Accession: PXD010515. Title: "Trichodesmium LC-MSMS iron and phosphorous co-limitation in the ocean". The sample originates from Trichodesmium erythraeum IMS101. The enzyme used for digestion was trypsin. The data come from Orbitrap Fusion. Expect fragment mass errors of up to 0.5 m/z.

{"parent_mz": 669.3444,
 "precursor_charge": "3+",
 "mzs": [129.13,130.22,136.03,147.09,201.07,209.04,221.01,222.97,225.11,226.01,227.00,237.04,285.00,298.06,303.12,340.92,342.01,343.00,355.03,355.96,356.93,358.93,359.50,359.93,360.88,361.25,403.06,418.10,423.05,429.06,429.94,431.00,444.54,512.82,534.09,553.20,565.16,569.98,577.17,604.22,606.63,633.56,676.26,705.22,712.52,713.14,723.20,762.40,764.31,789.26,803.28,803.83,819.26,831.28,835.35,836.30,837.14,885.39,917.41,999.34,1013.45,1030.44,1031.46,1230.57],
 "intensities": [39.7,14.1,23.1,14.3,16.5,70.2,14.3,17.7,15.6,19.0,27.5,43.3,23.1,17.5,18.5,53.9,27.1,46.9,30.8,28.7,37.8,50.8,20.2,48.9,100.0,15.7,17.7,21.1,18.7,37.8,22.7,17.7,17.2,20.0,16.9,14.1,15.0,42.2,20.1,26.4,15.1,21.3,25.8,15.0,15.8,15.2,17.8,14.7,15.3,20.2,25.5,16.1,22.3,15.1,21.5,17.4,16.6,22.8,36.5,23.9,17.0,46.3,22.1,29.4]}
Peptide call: HVPEANQSIINAQWDRK, 0.99
Elemental formula: C87H136N28O27; Calculated mass: 2005.0130 Da; Precursor mass error: -0.8 ppm; Bonds covered: 10 of 16; Protein match: D-3-phosphoglycerate dehydrogenase (Tery_4196, Q10X24); Residues: 114-130; Neutral mass: 2005.011 Da; Order not shown by the fragments: H1-V2, P3-A5, N6-Q7, S8-I9, A12-Q13
Identified fragments: 147.09 is y1; 209.04 is a2; 237.04 is b2; 303.12 is y2; 418.10 is y3; 534.09 is b5; 604.22 is y4; 803.28 is y6; 885.39 is y15^2; 917.41 is y7; 1013.45 is y8-17; 1030.44 is y8; 1031.46 is y8 iso1; 1230.57 is y10